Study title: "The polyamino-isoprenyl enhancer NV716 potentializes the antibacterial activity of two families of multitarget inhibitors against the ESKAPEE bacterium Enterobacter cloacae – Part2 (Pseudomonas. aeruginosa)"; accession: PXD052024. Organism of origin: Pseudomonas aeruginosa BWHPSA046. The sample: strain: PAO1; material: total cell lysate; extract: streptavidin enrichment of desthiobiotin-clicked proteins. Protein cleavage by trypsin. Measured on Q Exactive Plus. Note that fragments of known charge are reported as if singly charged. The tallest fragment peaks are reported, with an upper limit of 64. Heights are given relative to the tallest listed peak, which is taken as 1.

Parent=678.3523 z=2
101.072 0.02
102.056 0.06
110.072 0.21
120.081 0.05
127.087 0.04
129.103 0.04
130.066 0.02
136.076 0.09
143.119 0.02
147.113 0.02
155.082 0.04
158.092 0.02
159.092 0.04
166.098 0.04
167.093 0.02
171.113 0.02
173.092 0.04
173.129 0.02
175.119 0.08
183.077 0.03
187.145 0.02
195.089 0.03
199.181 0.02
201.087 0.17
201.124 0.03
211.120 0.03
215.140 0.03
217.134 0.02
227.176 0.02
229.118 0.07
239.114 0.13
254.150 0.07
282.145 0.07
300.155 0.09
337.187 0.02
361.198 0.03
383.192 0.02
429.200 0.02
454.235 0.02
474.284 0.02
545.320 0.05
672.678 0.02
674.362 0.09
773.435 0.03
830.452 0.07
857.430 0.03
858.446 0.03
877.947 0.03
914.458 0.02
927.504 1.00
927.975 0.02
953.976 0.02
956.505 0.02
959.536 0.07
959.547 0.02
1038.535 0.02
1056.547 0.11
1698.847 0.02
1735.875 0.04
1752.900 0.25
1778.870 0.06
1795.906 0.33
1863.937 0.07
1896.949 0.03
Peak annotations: 102.056 -> a1 | 127.087 -> internal-PG-CO | 143.119 -> internal-AV-CO | 155.082 -> internal-PG | 158.092 -> y1-NH3 | 159.092 -> immonium W | 171.113 -> internal-AV | 173.092 -> a2 | 175.119 -> y1 | 183.077 -> b2-H2O | 201.087 -> b2 | 201.124 -> internal-VE-CO | 229.118 -> internal-VE | 254.150 -> internal-PGV | 282.145 -> b3-H2O | 300.155 -> b3 | 361.198 -> y2 | 383.192 -> internal-VEPG | 429.200 -> b4 | 474.284 -> y3 | 545.320 -> y4 | 674.362 -> y5 | 773.435 -> y6 | 830.452 -> y7 | 927.504 -> y8 | 1038.535 -> y9-H2O | 1056.547 -> y9
ID: EAVEPGVEAIWR (very strong)
Mods: none; Mass error: +1.4 ppm; Share of listed intensity explained: 55%; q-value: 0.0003; Observed mass: 1354.690 Da; Residues whose order the peaks leave open: E1-A2